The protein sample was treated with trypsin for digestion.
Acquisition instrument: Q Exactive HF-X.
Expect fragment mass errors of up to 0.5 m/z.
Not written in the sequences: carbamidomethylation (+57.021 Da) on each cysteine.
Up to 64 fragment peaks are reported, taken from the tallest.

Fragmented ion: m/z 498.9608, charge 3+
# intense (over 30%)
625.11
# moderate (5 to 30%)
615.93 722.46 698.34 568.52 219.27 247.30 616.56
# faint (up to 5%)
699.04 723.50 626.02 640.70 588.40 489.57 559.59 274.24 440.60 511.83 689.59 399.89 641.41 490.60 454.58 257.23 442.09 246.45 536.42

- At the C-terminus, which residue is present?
  K, lysine.

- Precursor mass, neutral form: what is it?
  Result 1493.861 Da; calc: (m/z − 1.00728) × 3.

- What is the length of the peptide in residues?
  Residue count: 13.

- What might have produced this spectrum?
  VFLLHSPLVDNIK (0.99)

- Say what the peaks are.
  a2 219.27; b2 247.30; y4 489.57; y9++ 511.83; y10-H2O++ 559.59; y10++ 568.52; y5 588.40; y11-H2O++ 615.93; y11++ 625.11; y12-H2O++ 689.59; y12++ 698.34

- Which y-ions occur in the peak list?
  y4, y5, y9, y10, y11 and y12.

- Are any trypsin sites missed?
  Zero missed sites.

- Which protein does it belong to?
  Large ribosomal subunit protein bL19 (rplS, B1XJH5, Picosynechococcus sp.), residues 75 to 87.

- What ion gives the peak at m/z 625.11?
  mz=625.11; ion=y11++; description=the last 11 residues (LLHSPLVDNIK), charge 2+